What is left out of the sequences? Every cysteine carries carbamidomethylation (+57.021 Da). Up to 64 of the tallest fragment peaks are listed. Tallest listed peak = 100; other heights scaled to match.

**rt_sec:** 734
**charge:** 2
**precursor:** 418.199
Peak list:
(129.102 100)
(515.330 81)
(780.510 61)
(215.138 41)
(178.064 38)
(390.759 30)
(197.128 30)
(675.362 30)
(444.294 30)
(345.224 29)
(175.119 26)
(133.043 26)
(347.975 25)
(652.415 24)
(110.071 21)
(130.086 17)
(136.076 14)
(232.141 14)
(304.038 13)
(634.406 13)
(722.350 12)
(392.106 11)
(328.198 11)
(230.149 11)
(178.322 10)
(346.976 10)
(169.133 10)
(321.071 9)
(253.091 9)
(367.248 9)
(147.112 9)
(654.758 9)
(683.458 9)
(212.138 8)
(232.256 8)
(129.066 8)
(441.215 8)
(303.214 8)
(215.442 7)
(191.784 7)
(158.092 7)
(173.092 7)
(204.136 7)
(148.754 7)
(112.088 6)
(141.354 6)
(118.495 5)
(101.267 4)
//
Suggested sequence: CCAVLGR
Confidence: almost certain
PTMs: only the fixed ones
Molecular formula: C32H58N12O10S2
Calculated mass: 834.3840 Da
From protein: Serine/threonine-protein kinase N2 (PKN2, Q16513)
Residues: 659-665
Species: Homo sapiens
Precursor neutral mass: 834.383 Da
Order not fixed by the main ion series: none
Interpreted peaks: imm R-NH3 at 112.09; a(1) at 133.04; y(1)-NH3 at 158.09; y(1) at 175.12; y(2) at 232.14; b(2) at 321.07; y(3)-NH3 at 328.20; y(3) at 345.22; b(3) at 392.11; y(4) at 444.29; y(5) at 515.33; y(6) at 675.36

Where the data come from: The biological source of the sample is Homo sapiens. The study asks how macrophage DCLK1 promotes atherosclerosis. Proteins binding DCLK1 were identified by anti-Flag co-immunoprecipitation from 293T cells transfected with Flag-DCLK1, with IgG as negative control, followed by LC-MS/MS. Experimental condition: strain: HEK293T; material: cell lysate immunoprecipitate; genotype: Flag-DCLK1 overexpression; extract: co-immunoprecipitation. The proteins had been digested by trypsin. Spectra were recorded on Q Exactive Plus using HCD fragmentation.